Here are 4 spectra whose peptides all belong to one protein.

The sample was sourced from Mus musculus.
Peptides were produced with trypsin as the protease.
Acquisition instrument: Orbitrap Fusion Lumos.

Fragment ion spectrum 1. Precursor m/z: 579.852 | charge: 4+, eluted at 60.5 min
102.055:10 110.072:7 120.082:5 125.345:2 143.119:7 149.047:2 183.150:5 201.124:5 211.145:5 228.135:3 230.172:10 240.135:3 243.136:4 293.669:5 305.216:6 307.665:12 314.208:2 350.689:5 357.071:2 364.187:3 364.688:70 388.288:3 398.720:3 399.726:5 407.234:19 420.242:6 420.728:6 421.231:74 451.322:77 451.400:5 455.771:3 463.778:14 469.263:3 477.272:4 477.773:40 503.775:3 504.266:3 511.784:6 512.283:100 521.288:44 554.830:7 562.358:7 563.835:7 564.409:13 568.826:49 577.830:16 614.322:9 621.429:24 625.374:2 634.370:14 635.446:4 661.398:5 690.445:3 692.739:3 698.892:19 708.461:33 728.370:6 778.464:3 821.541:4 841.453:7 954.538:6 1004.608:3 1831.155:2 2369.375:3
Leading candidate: (+304.21)-DGHNLISLLEVLSGIK(+304.21)
Chance of being right: 0.99
Annotated peaks: 102.055 immonium E | 110.072 immonium H | 201.124 IS internal | 228.135 NL internal | 243.136 LE internal | 305.216 whole tag | 307.665 b3++ | 314.208 LIS internal | 364.688 b4++ | 420.242 b1 | 421.231 b5++ | 451.322 y1 | 469.263 b6-NH3++ | 477.272 b2 | 477.773 b6++ | 512.283 b7-H2O++ | 521.288 b7++ | 564.409 y2 | 568.826 b8-H2O++ | 577.830 b8++ | 614.322 b3 | 621.429 y3 | 625.374 b9-H2O++ | 634.370 b9++ | 690.445 y4-H2O | 698.892 b10++ | 708.461 y4 | 728.370 b4 | 821.541 y5 | 841.453 b5 | 954.538 b6

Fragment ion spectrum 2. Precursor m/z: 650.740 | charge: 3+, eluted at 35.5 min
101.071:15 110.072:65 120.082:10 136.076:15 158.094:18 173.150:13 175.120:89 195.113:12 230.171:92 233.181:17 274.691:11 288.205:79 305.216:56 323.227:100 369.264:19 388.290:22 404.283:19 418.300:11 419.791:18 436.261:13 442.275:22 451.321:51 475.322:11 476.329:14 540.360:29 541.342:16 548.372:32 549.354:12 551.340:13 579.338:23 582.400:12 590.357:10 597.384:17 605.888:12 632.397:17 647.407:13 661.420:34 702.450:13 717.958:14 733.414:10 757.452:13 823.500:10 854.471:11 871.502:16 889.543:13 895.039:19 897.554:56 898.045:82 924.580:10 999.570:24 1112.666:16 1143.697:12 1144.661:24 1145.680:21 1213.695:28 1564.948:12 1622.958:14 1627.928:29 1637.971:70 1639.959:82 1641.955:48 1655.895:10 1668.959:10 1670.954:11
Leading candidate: (+304.21)-K(+304.21)TLQNQLVELR
Chance of being right: 0.99
Annotated peaks: 101.071 immonium Q | 158.094 y1-NH3 | 175.120 y1 | 288.205 y2 | 305.216 whole tag | 369.264 b1++ | 419.791 b2++ | 436.261 y7++ | 476.329 b3++ | 540.360 b4++ | 597.384 b5++ | 661.420 b6++ | 717.958 b7++ | 757.452 y6 | 823.500 b9-NH3++ | 854.471 y7-NH3 | 871.502 y7 | 999.570 y8 | 1112.666 y9 | 1213.695 y10

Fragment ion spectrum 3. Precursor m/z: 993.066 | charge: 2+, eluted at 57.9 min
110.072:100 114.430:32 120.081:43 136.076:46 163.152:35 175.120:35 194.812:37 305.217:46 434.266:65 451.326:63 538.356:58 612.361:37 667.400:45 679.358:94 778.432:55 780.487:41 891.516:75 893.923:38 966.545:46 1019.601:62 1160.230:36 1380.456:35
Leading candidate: (+304.21)-EASSVLQWLESK(+304.21)
Chance of being right: 0.99
Annotated peaks: 305.217 whole tag | 434.266 b1 | 451.326 y1 | 538.356 y2 | 667.400 y3 | 679.358 b4 | 778.432 b5 | 780.487 y4 | 891.516 b6

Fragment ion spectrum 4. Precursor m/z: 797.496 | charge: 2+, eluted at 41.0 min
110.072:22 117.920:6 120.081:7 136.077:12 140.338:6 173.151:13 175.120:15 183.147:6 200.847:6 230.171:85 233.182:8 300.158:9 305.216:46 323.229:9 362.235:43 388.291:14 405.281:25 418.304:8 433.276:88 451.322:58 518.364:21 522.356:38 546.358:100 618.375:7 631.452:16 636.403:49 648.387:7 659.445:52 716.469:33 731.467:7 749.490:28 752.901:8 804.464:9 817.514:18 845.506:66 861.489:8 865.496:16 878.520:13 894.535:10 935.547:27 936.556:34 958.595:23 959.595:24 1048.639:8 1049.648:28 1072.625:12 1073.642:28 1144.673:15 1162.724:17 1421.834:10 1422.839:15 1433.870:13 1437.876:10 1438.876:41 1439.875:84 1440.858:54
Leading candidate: (+304.21)-GALLGEINAK(+304.21)
Chance of being right: 0.99
Annotated peaks: 300.158 LGE internal | 305.216 whole tag | 362.235 b1 | 405.281 a2 | 433.276 b2 | 451.322 y1 | 518.364 a3 | 522.356 y2 | 546.358 b3 | 631.452 a4 | 636.403 y3 | 659.445 b4 | 716.469 b5 | 749.490 y4 | 817.514 a6 | 845.506 b6 | 861.489 y5-NH3 | 878.520 y5 | 935.547 y6 | 958.595 b7 | 959.595 b7 M+1 | 1048.639 y7 | 1072.625 b8

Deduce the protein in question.
Microtubule-actin cross-linking factor 1, isoforms 1/2/3/4 (Macf1, Q9QXZ0).